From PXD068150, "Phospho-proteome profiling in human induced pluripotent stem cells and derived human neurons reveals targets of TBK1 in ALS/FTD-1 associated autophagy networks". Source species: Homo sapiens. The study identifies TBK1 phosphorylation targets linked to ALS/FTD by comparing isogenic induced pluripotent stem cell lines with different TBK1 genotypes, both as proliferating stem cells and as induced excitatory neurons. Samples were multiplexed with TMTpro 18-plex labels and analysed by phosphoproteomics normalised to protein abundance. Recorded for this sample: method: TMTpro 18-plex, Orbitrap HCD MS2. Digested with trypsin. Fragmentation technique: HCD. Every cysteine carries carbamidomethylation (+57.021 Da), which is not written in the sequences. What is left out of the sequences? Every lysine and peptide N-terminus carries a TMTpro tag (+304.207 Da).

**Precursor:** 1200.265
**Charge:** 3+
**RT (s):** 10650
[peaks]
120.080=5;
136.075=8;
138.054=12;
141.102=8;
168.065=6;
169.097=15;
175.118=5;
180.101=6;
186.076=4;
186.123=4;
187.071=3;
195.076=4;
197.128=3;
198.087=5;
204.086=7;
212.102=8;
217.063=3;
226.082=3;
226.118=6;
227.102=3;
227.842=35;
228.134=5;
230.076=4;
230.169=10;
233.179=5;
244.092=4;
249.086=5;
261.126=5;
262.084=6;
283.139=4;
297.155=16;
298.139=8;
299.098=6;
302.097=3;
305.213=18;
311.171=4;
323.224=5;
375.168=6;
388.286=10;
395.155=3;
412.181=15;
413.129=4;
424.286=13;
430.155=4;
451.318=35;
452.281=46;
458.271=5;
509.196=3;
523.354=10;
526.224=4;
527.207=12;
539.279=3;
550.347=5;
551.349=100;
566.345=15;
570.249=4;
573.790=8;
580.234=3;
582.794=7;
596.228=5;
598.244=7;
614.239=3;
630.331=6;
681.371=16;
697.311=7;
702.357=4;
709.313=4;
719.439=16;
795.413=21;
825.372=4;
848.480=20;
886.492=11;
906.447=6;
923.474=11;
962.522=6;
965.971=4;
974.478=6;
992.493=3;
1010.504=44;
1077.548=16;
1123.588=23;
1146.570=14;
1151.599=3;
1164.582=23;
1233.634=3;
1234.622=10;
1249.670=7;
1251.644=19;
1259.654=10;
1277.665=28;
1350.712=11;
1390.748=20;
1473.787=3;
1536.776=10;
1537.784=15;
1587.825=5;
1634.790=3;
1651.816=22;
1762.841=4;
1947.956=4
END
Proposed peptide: FVPAENDSILM[Oxidation]NPAQDGEVQLSQNDDK
Confidence: very high, 99%
Modified residues: oxidation on M11
Calculated mass: 3597.7754 Da
Intensity explained: 76%
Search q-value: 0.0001
Protein: TP53-binding protein 1 (TP53BP1, Q12888)
Position in protein: 559-585
Order taken from the database: P3-A4, P13-Q15, G17-E18
Interpreted peaks: imm F at 120.080, int. PA-CO at 141.102, int. PA at 169.097, int. GE at 187.071, int. VP at 197.128, int. NP at 212.102, int. EN-H2O at 226.082, int. VQ at 228.134, int. ND at 230.076, int. EN at 244.092, int. LM[Oxidation] at 261.126, int. M[Oxidation]N at 262.084, int. NPA at 283.139, int. PAQ at 297.155, int. PAE at 298.139, int. DGE at 302.097, tag ion at 305.213, int. LM[Oxidation]N at 375.168, int. PAEN at 412.181, a1+ at 424.286, int. AEND at 430.155, y1+ at 451.318, b1+ at 452.281, a2+ at 523.354, int. PAEND at 527.207, b2+ at 551.349, y2+ at 566.345, int. PAQDGE at 598.244, int. PAENDS at 614.239, y3+ at 681.371, b4+ at 719.439, y4+ at 795.413, b5+ at 848.480, y5-NH3+ at 906.447, y5+ at 923.474, b6+ at 962.522, y15-NH3++ at 965.971, y15++ at 974.478, y6-H2O+ at 992.493, y6+ at 1010.504, b7+ at 1077.548, y7+ at 1123.588, b8-H2O+ at 1146.570, b8+ at 1164.582, y8-H2O+ at 1233.634, y8-NH3+ at 1234.622, a9+ at 1249.670, y8+ at 1251.644, b9-H2O+ at 1259.654, b9+ at 1277.665, y9+ at 1350.712, b10+ at 1390.748, b11-CH4SO+ at 1473.787, y11+ at 1536.776, b11+ at 1537.784, b12-CH4SO+ at 1587.825, b12-NH3+ at 1634.790, b12+ at 1651.816, y13-NH3+ at 1762.841, b15+ at 1947.956